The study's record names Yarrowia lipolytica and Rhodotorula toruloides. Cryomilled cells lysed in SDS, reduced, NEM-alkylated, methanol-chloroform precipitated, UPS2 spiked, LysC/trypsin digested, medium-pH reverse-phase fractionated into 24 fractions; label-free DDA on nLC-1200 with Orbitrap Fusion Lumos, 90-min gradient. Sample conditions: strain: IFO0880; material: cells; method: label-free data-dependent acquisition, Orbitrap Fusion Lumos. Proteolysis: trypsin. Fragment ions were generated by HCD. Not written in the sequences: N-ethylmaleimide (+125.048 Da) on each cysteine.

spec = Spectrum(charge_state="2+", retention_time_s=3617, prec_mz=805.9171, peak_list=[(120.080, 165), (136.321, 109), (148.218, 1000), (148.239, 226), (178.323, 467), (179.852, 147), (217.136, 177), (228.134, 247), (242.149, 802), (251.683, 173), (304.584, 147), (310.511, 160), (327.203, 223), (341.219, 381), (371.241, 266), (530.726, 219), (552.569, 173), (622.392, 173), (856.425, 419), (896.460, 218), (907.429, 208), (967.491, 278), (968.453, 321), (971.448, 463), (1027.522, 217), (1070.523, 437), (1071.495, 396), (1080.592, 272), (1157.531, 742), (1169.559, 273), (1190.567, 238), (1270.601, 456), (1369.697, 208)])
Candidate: LQVLWDGDSAHLTR
Assignment confidence: 0.90
Modifications: none; Molecular formula: C71H111N21O22; Calculated mass: 1609.8213 Da; Bond coverage: 5 of 13; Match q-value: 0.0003; Species: Rhodotorula toruloides; Measured neutral mass: 1609.820 Da
Peak assignments:
856.425: y8
971.448: y9
1157.531: y10
1270.601: y11
1369.697: y12
242.149: b2
341.219: b3
371.241: y3-H2O